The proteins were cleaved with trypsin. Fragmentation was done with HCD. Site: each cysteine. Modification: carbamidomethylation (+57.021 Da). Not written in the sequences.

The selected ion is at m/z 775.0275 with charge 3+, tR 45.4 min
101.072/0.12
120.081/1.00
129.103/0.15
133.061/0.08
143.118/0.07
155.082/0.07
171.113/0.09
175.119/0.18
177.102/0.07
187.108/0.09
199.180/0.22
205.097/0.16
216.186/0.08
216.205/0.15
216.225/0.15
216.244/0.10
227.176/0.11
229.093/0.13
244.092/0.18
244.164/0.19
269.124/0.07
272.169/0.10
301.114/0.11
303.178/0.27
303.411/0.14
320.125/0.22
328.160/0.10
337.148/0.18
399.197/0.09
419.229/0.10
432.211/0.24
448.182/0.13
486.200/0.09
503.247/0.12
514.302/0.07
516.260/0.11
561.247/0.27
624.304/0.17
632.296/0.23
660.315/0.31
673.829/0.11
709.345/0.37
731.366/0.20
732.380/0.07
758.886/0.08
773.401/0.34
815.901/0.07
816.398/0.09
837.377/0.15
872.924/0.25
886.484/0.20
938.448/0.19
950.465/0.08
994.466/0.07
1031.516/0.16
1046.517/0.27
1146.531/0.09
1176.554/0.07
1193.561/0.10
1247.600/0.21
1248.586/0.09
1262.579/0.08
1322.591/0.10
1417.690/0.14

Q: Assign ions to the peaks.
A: 101.07 = immonium Q; 120.08 = immonium F; 143.12 = VA-CO internal; 171.11 = VA internal; 175.12 = y1; 177.10 = a2; 205.10 = b2; 229.09 = NN internal; 244.09 = DQ internal; 301.11 = GDQ internal; 303.18 = y2; 320.13 = b3; 328.16 = NNV internal; 399.20 = NNVA internal; 448.18 = b4; 516.26 = y9++; 624.30 = y11++; 632.30 = y5; 673.83 = y12++; 709.35 = y13++; 731.37 = y6; 758.89 = y14++; 815.90 = y15++; 816.40 = y15++ isotope; 837.38 = b16-H2O++; 872.92 = y16++; 938.45 = y17++; 1031.52 = y9; 1146.53 = y10; 1247.60 = y11; 1417.69 = y13

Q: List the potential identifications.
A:
#1 FGDQMNNVAVTDGDKVEAEQR (confidence 0.99)

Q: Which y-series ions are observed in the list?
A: y1, y2, y5, y6, y9, y10, y11, y12, y13, y14, y15, y16 and y17.